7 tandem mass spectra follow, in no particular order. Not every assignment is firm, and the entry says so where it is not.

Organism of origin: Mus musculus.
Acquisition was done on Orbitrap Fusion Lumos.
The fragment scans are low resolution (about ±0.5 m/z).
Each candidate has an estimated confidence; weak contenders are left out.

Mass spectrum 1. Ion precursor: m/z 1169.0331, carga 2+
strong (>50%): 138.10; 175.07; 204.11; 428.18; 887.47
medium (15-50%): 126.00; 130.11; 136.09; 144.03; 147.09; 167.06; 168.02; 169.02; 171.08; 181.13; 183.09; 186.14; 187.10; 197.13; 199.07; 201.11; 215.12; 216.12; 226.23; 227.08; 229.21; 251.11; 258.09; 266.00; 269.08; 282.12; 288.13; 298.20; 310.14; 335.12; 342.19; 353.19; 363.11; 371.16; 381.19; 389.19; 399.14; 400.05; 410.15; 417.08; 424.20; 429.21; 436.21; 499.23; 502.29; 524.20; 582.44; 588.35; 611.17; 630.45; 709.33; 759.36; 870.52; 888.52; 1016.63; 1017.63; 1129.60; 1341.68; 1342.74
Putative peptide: unknown
Precursor neutral mass: 2336.052 Da

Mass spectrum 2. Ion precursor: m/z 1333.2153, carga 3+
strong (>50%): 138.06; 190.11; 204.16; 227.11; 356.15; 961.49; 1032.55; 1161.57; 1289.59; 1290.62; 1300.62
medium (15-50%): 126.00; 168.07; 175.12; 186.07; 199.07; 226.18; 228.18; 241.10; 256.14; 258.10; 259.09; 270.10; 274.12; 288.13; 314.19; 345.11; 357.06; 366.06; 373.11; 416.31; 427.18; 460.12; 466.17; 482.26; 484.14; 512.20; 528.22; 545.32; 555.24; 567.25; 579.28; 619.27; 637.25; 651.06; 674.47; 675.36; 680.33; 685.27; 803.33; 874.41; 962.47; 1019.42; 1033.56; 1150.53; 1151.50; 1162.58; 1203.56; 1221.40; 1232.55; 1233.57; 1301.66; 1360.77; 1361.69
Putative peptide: not identified
Precursor neutral mass: 3996.624 Da

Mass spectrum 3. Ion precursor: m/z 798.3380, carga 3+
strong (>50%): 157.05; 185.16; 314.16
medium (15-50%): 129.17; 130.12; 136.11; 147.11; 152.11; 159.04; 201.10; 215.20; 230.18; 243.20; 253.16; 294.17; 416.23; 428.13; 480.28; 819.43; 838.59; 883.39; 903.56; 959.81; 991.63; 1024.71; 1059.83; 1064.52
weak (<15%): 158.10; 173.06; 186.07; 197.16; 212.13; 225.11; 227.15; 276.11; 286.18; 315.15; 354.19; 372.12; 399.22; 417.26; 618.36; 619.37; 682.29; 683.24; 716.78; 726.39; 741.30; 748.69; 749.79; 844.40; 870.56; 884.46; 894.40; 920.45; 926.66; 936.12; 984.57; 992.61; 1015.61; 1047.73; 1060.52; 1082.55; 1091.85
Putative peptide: IAELEEERSQGS[+79.9663]TSNSDWM[+15.9949]K [0.45] / IAELEEERS[+79.9663]QGSTSNSDWM[+15.9949]K [0.35] / IAELEEERSQGST[+79.9663]SNSDWM[+15.9949]K [0.15]
These differ only in where the modification sits.
Protein match: Microtubule-associated protein 1B (Map1b, P14873)
Taxon: Mus musculus
Precursor neutral mass: 2391.992 Da
Marked peaks for the leading candidate: 147.11 [y1], 294.17 [y2], 480.28 [y3], 682.29 [y5], 883.39 [y7], 185.16 [b2], 314.16 [b3], 130.12 [y1-NH3], 276.11 [y2-H2O], 741.30 [y13-H3PO4 2+], 870.56 [y15-H3PO4 2+], 991.63 [y17-H3PO4 2+], 157.05 [a2], 286.18 [a3], 159.04 [imm. W], 884.46 [y7 isotope]

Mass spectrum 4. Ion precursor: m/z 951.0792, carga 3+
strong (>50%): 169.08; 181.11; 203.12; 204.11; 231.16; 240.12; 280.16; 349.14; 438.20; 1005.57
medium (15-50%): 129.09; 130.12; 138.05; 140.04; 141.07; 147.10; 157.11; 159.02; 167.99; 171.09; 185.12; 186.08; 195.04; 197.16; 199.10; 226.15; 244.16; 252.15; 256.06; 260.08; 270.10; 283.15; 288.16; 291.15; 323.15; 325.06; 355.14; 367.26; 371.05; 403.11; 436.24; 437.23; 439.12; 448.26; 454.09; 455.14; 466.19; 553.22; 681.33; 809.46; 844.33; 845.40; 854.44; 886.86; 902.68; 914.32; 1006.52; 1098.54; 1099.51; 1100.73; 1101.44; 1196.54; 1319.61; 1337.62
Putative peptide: none found
Precursor neutral mass: 2850.216 Da

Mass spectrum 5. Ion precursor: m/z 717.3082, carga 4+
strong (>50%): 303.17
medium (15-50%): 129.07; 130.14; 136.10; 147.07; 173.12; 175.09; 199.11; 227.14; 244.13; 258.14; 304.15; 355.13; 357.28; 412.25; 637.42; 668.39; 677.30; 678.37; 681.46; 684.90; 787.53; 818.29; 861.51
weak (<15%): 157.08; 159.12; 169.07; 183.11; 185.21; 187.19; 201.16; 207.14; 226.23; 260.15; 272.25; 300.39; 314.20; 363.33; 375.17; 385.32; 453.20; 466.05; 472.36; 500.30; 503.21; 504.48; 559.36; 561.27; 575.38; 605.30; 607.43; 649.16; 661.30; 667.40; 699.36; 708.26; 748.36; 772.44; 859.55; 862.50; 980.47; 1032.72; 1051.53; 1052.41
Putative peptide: not identified
Precursor neutral mass: 2865.204 Da

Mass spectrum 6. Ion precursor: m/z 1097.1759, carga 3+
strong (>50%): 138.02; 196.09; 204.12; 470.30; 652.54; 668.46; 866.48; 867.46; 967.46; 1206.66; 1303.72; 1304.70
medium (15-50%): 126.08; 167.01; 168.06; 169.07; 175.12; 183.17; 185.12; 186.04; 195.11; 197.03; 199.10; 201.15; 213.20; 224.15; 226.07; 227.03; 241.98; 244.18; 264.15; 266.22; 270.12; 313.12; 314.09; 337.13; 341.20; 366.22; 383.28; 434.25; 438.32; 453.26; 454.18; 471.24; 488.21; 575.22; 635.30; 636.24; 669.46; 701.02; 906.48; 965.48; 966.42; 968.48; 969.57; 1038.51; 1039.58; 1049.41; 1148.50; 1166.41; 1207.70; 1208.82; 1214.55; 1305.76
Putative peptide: no reliable match
Precursor neutral mass: 3288.506 Da

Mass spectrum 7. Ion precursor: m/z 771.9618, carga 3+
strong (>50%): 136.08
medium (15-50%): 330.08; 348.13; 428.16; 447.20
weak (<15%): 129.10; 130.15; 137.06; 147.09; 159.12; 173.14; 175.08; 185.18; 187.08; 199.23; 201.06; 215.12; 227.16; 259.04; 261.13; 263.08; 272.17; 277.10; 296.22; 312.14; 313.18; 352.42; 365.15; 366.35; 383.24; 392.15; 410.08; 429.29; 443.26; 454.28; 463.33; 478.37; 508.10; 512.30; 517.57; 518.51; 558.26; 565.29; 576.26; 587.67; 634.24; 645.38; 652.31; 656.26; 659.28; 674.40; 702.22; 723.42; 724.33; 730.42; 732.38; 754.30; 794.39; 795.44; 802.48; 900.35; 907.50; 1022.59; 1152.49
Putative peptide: SPESLS[+79.9663]S[+79.9663]PAM[+15.9949]EDLAM[+15.9949]EWGGK [0.40] / SPES[+79.9663]LSS[+79.9663]PAM[+15.9949]EDLAM[+15.9949]EWGGK [0.25] / S[+79.9663]PESLSS[+79.9663]PAM[+15.9949]EDLAM[+15.9949]EWGGK [0.20] / SPES[+79.9663]LS[+79.9663]SPAM[+15.9949]EDLAM[+15.9949]EWGGK [0.05]
These differ only in where the modification sits.
Protein match: Microtubule-associated protein 1A (Map1a, Q9QYR6)
Taxon: Mus musculus
Precursor neutral mass: 2312.864 Da
Marked peaks for the leading candidate: 147.09 [y1], 261.13 [y3], 447.20 [y4], 576.26 [y5], 723.42 [y6], 794.39 [y7], 907.50 [y8], 454.28 [y8 2+], 1022.59 [y9], 185.18 [b2], 129.10 [y1-H2O], 187.08 [y2-NH3], 558.26 [y5-H2O], 296.22 [b3-H2O], 383.24 [b4-H2O], 159.12 [imm. W]